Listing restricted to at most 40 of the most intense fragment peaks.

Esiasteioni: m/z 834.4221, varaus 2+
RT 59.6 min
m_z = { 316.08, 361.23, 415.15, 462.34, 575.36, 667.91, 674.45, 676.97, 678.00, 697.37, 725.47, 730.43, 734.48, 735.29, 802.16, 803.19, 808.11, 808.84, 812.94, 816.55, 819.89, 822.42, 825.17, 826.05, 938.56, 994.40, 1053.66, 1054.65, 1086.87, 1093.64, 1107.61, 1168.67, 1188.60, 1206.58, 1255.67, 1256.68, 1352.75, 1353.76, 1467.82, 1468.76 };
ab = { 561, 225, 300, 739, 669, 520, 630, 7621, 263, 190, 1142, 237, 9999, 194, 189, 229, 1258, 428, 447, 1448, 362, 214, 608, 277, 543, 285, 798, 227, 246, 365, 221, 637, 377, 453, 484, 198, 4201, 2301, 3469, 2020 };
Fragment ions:
361.23	y3 +LTK
462.34	y4 +T
575.36	y5 +L
674.45	y6 +V
938.56	y8 +TY
1053.66	y9 +D
1168.67	y10 +D
1255.67	y11 +S
1352.75	y12 +P
676.97	y12^2
1467.82	y13 +D
734.48	y13^2
316.08	b3 +TVD
730.43	b7
994.40	b9 +TY
1093.64	b10 +V
1206.58	b11 +L
667.91	y12-18^2
725.47	y13-18^2
1188.60	b11-18
1054.65	y9 isotope
1256.68	y11 isotope
1353.76	y12 isotope
1468.76	y13 isotope
Putative peptide: TVDPSDDTYVLTLTK
P(correct): 99%
Modifications: none; Formula: C73H118N16O28; Backbone bonds with an ion: 10 of 14; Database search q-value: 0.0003; Protein match: Hemagglutinin/adhesin cwpV (cwpV, Q188W0); Species: Clostridioides difficile; Observed mass: 1666.830 Da; Order taken from the database: T1-V2, T8-Y9, L13-K15

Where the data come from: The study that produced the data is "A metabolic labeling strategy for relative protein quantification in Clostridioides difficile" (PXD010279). Derived from Clostridioides difficile 630. The sample: strain: 630Δerm; material: cells; extract: cytosolic protein fraction; medium: brain heart infusion (BHI) complex medium; time: late exponential phase; internal standard: 15N-labelled cells grown on 15N-CDCM. The digesting enzyme was trypsin. The instrument was LTQ Orbitrap Velos, and the fragmentation method was CID. Fragment tolerance: 0.5 m/z.